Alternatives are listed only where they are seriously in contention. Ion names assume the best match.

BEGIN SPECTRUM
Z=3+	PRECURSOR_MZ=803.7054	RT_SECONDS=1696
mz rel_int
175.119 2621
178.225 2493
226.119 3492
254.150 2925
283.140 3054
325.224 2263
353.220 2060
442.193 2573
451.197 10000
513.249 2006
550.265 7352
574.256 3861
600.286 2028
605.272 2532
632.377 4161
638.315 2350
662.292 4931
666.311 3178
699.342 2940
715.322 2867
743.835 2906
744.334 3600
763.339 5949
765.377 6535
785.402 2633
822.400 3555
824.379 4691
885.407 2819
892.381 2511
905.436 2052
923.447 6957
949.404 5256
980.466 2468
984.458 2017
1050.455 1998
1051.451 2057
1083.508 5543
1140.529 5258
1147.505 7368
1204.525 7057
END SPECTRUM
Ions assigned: 175.119 -> y1 +R, 605.272 -> y5, 662.292 -> y6 +G, 763.339 -> y7 +T, 892.381 -> y8 +E, 949.404 -> y9 +G, 1050.455 -> y10 +T, 1147.505 -> y11 +P, 574.256 -> y11^2, 1204.525 -> y12 +G, 715.322 -> y14^2 +PQ, 743.835 -> y15^2 +G, 984.458 -> y20^2, 442.193 -> b5, 824.379 -> b9, 923.447 -> b10 +V, 980.466 -> b11 +G, 699.342 -> y7-64, 885.407 -> y9-64, 1083.508 -> y11-64, 1140.529 -> y12-64, 905.436 -> b10-18, 226.119 -> PQ internal, 254.150 -> VGP internal, 283.140 -> GPQ internal, 353.220 -> VVGP internal, 744.334 -> y15^2 iso1, 1051.451 -> y10 iso1
Best candidate: TGP[Oxidation]P[Oxidation]GP[Oxidation]P[Oxidation]GVVGPQGPTGETGPM[Oxidation]GER [45%]; TGP[Oxidation]P[Oxidation]GP[Oxidation]P[Oxidation]GVVGPQGPTGETGP[Oxidation]MGER [25%]
The doubt is over which residue is modified.

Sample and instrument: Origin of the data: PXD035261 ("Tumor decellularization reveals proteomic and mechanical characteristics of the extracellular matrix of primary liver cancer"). The material is from Homo sapiens. The study characterizes the extracellular matrix of primary liver cancers (hepatocellular carcinoma and cholangiocarcinoma) by decellularizing tumor and adjacent liver tissue and profiling the matrix proteome, alongside mechanical testing. Tumor and adjacent non-tumor matrix scaffolds from patients were analyzed by label-free proteomics, some with repeat injections. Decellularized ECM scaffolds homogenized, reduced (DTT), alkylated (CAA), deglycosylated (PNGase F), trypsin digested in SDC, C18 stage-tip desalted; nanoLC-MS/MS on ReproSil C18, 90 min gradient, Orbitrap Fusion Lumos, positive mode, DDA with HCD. Protein cleavage by trypsin. Mass spectrometer: Orbitrap Fusion Lumos. Fragmentation method: HCD.